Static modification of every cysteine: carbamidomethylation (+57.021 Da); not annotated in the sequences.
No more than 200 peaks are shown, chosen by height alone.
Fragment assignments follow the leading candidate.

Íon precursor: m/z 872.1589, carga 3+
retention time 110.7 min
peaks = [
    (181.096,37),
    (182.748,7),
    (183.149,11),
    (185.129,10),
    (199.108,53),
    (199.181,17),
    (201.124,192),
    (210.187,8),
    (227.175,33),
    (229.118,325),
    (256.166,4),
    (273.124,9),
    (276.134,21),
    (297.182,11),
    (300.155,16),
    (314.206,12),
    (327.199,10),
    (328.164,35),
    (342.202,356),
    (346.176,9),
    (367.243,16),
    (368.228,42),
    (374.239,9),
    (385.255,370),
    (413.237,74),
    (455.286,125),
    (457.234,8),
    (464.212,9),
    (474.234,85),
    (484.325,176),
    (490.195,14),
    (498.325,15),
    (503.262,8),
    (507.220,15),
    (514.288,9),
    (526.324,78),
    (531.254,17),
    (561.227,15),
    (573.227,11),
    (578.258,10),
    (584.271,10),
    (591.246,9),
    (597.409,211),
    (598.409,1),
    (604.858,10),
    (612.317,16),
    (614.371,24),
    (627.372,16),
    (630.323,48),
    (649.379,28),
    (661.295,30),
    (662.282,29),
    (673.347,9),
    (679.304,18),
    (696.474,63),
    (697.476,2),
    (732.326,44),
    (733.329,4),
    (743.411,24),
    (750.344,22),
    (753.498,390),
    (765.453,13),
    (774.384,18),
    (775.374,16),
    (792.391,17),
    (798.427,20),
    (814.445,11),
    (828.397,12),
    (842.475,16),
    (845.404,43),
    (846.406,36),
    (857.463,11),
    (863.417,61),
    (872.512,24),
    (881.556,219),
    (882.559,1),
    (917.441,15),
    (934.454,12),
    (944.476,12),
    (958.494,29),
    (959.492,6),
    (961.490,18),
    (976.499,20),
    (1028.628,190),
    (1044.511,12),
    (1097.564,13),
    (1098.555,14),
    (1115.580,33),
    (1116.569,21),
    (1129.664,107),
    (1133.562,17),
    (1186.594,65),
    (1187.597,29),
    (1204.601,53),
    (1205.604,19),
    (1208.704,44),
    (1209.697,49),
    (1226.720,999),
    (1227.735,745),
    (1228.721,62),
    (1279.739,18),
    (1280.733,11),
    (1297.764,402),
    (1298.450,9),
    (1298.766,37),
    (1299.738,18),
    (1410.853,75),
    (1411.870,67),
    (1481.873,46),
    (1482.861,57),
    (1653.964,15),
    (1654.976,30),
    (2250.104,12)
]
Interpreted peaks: 385.255 is y3; 484.325 is y4; 597.409 is y5; 696.474 is y6; 753.498 is y7; 881.556 is y8; 1028.628 is y9; 1129.664 is y10; 1226.720 is y11; 1297.764 is y12; 649.379 is y12++; 1410.853 is y13; 1481.873 is y14; 1653.964 is y16; 229.118 is b2; 342.202 is b3; 455.286 is b4; 526.324 is b5; 627.372 is b6; 798.427 is b8; 961.490 is b9; 1133.562 is b11; 1204.601 is b12; 367.243 is y3-H2O; 368.228 is y3-NH3; 1208.704 is y11-H2O; 1209.697 is y11-NH3; 604.858 is y11-H2O++; 1279.739 is y12-H2O; 944.476 is b9-NH3; 1115.580 is b11-H2O; 1116.569 is b11-NH3; 1186.594 is b12-H2O; 201.124 is a2; 314.206 is a3; 498.325 is a5; 181.096 is internal-PT-H2O; 185.129 is internal-LA; 199.108 is internal-PT; 199.181 is internal-II-CO; 227.175 is internal-II; 256.166 is internal-AAI; 276.134 is internal-FQ; 327.199 is internal-AAIA; 328.164 is internal-PTF-H2O; 346.176 is internal-PTF; 474.234 is internal-PTFQ; 531.254 is internal-PTFQG; 630.323 is internal-PTFQGV; 598.409 is y5 iso1; 697.476 is y6 iso1; 882.559 is y8 iso1; 1187.597 is b12-H2O iso1; 1205.604 is b12 iso1; 1280.733 is y12-H2O iso1; 1298.766 is y12 iso1; 1654.976 is y16 iso1
Proposed peptides:
* DIILATNGYTAAIAPTFQGVIVPLR: secure
Theoretical neutral mass: 2613.4530 Da | Precursor mass error: +0.7 ppm | Matched intensity: 74% | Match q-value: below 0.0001 | Source protein: FAD dependent oxidoreductase domain-containing protein (SMACR_00713, A0A8S8ZWU7) | Organism: Sordaria macrospora | Neutral mass: 2613.455 Da

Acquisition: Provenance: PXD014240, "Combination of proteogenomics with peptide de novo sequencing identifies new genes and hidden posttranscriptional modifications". Sample species: Sordaria macrospora. Experimental condition: strain: R19027 (wild type); genotype: wild type; genome: PRJNA391581; material: mycelium; time: 7 days; medium: BMM liquid medium; method: trypsin digestion, pH 8. Digestion of the proteins employed trypsin.